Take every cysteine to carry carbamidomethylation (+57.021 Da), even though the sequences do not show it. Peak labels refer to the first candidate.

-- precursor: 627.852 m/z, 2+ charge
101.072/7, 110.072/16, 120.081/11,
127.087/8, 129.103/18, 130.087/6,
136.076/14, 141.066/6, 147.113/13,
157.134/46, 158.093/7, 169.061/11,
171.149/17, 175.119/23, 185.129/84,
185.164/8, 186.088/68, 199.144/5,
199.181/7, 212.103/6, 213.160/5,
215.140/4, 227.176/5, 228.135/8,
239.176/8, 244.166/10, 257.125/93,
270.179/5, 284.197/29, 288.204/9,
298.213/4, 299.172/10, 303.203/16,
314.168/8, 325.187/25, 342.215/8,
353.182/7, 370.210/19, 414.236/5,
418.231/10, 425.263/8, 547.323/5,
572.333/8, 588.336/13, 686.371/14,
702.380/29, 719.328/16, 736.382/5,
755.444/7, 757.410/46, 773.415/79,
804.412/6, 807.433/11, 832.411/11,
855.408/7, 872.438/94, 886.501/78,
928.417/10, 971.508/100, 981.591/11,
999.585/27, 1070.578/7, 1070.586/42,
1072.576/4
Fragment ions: 175.119 y1; 288.204 y2; 425.263 y3; 572.333 y4; 686.371 y5; 757.410 y6; 872.438 y7; 971.508 y8; 1070.578 y9; 185.129 b2; 284.197 b3; 158.093 y1-NH3; 855.408 y7-NH3; 157.134 a2; 110.072 immonium H; 120.081 immonium F
Best candidate: ALVVDANFHLR
Chance of being right: 99%
Formula: C57H91N17O15
Intensity explained: 39%
Bonds covered: 9 of 10
Protein match: Inosine-5'-monophosphate dehydrogenase (guaB, A0ABD0BPL7)
Taxon: Enterobacter cloacae
Measured neutral mass: 1253.689 Da
Residues whose order the peaks leave open: A1-L2

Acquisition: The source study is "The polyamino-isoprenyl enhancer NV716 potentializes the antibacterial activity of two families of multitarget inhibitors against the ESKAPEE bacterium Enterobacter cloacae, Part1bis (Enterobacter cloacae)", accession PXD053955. Organism(s): Enterobacter cloacae. Conditions of this sample: strain: ATCC 23355; material: cell lysate; extract: streptavidin enrichment of click-labelled proteins. Protease for the digest: trypsin. The spectra were recorded on Q Exactive Plus. These are deconvoluted peaks, so an ion of higher charge, the precursor included, can appear at its 1+ m/z.